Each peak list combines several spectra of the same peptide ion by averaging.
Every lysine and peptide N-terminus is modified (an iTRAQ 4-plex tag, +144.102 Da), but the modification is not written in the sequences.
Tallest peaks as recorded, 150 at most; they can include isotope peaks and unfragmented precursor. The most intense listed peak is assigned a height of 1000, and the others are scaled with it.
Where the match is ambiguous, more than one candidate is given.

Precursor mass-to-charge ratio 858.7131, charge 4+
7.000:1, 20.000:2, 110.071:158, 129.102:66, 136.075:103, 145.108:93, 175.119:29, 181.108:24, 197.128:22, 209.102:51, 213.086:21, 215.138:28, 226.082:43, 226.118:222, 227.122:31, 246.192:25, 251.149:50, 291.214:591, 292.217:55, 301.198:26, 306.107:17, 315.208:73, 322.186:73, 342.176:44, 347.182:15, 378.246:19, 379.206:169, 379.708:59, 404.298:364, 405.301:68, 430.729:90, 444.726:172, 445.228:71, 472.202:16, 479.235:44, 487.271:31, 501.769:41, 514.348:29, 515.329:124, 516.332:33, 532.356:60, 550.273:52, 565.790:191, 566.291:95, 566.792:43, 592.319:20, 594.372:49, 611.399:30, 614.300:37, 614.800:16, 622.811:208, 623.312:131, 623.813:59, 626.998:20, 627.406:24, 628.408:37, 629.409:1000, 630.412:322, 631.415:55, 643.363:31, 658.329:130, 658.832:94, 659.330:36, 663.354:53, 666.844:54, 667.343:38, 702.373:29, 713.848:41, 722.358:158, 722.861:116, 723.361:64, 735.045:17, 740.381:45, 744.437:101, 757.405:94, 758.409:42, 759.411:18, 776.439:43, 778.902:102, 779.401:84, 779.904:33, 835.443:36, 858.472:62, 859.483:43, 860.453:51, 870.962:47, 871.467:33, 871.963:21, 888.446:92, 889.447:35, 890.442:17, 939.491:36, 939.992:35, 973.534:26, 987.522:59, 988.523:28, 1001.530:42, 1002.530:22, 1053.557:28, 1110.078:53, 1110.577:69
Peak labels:
  291.214 y(1) +K
  404.298 y(2) +L
  532.356 y(3) +Q
  629.409 y(4) +P
  315.208 y(4)++
  744.437 y(5) +D
  987.522 y(7) +EN
  643.363 b(4)
  322.186 b(4)++
  757.405 b(5) +N
  379.206 b(5)++
  888.446 b(6) +M
  444.726 b(6)++
  1001.530 b(7) +L
  565.790 b(8)++ +E
  622.811 b(9)++ +N
  658.329 b(10)++ +A
  722.358 b(11)++ +Q
  778.902 b(12)++ +L
  835.443 b(13)++ +I
  870.962 b(14)++ +A
  939.491 b(15)++ +H
  702.373 b(17)+++ +LN
  1110.078 b(18)++ +N
  740.381 b(18)+++
  514.348 y(3)-H2O
  515.329 y(3)-NH3
  611.399 y(4)-H2O
  614.300 b(9)-NH3++
  713.848 b(11)-NH3++
  860.453 a(6)
  973.534 a(7)
  181.108 internal-AH-CO
  209.102 internal-AH
  213.086 internal-DP
  226.118 internal-PQ
  251.149 internal-HL
  342.176 internal-LNN
  472.202 internal-IEND
  479.235 internal-HLNN
  110.071 immonium H
  145.108 tag ion
  227.122 internal-PQ 13C
  292.217 y(1) 13C
  379.708 b(5)++ 13C
  405.301 y(2) 13C
  445.228 b(6)++ 13C
  516.332 y(3)-NH3 13C
  566.291 b(8)++ 13C
  566.792 b(8)++ 13C2
  614.800 b(9)-NH3++ 13C
  623.312 b(9)++ 13C
  623.813 b(9)++ 13C2
  630.412 y(4) 13C
  631.415 y(4) 13C2
  658.832 b(10)++ 13C
  659.330 b(10)++ 13C2
  722.861 b(11)++ 13C
  723.361 b(11)++ 13C2
  758.409 b(5) 13C
  759.411 b(5) 13C2
  779.401 b(12)++ 13C
  779.904 b(12)++ 13C2
  871.467 b(14)++ 13C
  871.963 b(14)++ 13C2
  889.447 b(6) 13C
  890.442 b(6) 13C2
  939.992 b(15)++ 13C
  988.523 y(7) 13C
  1002.530 b(7) 13C
  1110.577 b(18)++ 13C
Top candidate: VRNENMLENAQLIAHLNNIIENDPQLK (confident, 99%)
Molecular formula: C142[13C]6H247N43[15N]2O46S
Theoretical neutral mass: 3430.8235 Da
Matched intensity: 86%
Bond coverage: 20 of 26
Protein match: Hsp70-Hsp90 organising protein (HOP, Q8ILC1)
Position in protein: 118-144
Stretches of unproven order: V1-E4, L16-N17, E21-N22

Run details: The biological material was derived from Plasmodium falciparum. Fragmentation | HCD.